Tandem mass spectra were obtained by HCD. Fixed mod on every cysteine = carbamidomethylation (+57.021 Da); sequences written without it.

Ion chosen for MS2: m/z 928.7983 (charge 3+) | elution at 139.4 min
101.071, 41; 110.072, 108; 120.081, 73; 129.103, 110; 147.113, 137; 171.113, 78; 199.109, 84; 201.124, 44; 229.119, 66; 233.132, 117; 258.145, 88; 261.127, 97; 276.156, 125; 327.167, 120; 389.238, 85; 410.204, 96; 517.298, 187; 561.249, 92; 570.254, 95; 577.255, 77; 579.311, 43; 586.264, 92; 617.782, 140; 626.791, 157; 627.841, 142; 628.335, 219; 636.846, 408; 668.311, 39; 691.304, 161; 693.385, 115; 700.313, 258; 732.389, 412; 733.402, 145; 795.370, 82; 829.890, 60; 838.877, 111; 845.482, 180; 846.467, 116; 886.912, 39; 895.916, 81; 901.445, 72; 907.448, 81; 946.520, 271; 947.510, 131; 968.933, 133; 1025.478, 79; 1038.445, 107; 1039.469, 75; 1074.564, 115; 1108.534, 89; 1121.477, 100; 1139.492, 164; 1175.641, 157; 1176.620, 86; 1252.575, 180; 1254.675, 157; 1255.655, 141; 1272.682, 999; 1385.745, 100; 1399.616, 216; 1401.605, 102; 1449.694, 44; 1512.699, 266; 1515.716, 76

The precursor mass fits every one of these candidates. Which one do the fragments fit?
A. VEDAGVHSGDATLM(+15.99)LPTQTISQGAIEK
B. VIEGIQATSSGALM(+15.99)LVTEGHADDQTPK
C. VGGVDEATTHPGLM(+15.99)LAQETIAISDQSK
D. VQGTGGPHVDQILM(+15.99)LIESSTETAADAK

A
Ion matches (b and y): 23 for A, 1 for B, 1 for C and 2 for D.

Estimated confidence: 99%
Annotation: 101.071 = Q immonium; 110.072 = H immonium; 129.103 = y1-H2O; 147.113 = y1; 171.113 = int(PT-CO); 199.109 = int(PT); 201.124 = a2; 229.119 = b2; 233.132 = int(LM(+15.99)-CO); 258.145 = y2-H2O; 261.127 = int(LM(+15.99)); 276.156 = y2; 327.167 = int(PTQ); 389.238 = y3; 517.298 = y5; 561.249 = b12-H2O++; 570.254 = b12++; 579.311 = y11-H2O++; 617.782 = b13-H2O++; 626.791 = b13++; 627.841 = y12-H2O++; 628.335 = y6-NH3; 636.846 = y12++; 691.304 = b14-H2O++; 693.385 = y13++; 700.313 = b14++; 732.389 = y7; 795.370 = b8; 845.482 = y8; 946.520 = y9; 1038.445 = b11; 1074.564 = y10; 1121.477 = b12-H2O; 1139.492 = b12; 1175.641 = y11; 1176.620 = y23-H2O++; 1252.575 = b13; 1254.675 = y12-H2O; 1255.655 = y12-NH3; 1272.682 = y12; 1385.745 = y13; 1399.616 = b14; 1512.699 = b15